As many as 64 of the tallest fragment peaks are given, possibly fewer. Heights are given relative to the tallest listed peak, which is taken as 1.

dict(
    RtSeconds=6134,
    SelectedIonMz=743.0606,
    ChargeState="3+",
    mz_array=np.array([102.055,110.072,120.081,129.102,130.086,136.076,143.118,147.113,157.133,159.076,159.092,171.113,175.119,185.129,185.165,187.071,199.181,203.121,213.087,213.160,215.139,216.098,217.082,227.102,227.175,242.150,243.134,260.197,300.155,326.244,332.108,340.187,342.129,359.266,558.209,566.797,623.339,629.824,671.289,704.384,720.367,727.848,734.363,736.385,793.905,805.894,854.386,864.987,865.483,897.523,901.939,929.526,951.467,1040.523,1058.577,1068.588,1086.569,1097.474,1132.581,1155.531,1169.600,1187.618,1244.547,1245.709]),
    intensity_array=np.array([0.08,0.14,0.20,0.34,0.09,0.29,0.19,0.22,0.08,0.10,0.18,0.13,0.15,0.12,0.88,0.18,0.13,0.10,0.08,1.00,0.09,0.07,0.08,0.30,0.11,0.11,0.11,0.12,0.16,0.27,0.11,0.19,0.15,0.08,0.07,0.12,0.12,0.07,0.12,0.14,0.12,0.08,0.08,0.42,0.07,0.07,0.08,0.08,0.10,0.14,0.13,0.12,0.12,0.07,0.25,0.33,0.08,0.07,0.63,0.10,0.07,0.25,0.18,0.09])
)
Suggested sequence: VLIVSEDPELPYM[+15.9949]RPPLS[+27.9949]K, very low
Precursor neutral mass: 2226.160 Da
Explained peaks: {"imm E": 102.06, "y1-H2O": 129.10, "y1-NH3": 130.09, "imm Y": 136.08, "y1": 147.11, "a2": 185.17, "b2": 213.16, "b3": 326.24, "internal-SED": 332.11, "internal-PEL": 340.19, "internal-EDP": 342.13, "y9²⁺": 566.80, "y10²⁺": 623.34, "y12-CH4SO²⁺": 704.38, "y12²⁺": 736.39, "y13²⁺": 793.91, "y15²⁺": 901.94, "y16²⁺": 951.47, "y9-CH4SO": 1068.59, "y9": 1132.58}

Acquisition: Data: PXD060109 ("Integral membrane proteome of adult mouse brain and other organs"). The sample derives from Mus musculus. Label-free quantitative proteomics of integral membrane fractions from brain and other organs of adult wild-type mice, used to compare the abundance of calcium transport systems (PMCA, NCX, SERCA) across tissues. There is one run per tissue. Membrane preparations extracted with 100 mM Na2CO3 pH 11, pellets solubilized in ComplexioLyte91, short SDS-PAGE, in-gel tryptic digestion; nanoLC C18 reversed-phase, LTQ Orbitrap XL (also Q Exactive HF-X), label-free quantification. Sample conditions: genotype: wild type; material: heart; extract: integral membrane fraction (carbonate-extracted); time: adult. enzyme=trypsin.